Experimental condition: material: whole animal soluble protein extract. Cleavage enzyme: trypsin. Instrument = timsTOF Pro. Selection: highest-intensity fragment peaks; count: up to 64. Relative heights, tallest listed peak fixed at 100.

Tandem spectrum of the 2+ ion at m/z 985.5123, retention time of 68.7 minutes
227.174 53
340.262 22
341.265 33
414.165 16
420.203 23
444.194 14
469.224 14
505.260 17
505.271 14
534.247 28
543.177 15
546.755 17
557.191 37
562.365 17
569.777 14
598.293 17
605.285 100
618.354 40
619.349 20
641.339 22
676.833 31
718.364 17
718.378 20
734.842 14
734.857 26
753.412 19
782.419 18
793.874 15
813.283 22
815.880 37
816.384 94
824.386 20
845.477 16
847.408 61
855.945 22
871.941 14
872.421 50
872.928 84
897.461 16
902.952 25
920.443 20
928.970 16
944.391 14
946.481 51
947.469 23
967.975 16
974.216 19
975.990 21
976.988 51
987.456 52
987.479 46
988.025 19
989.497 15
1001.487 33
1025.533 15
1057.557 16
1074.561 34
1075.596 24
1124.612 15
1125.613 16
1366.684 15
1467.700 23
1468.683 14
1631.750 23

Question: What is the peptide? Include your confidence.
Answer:
* LLLYDYDKVELANMNR - 0.99

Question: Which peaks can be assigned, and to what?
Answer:
y3 420.203
y4 534.247
y5 605.285
y6 718.364
y7 847.408
y8 946.481
y9 1074.561
y11++ 676.833
y12 1467.700
y13++ 815.880
y14++ 872.421
y15++ 928.970
b2 227.174
b3 340.262
b5 618.354
y9-NH3 1057.557
y15-NH3++ 920.443
parent-NH3++ 976.988
int YDYD 557.191
y14++ 13C 872.928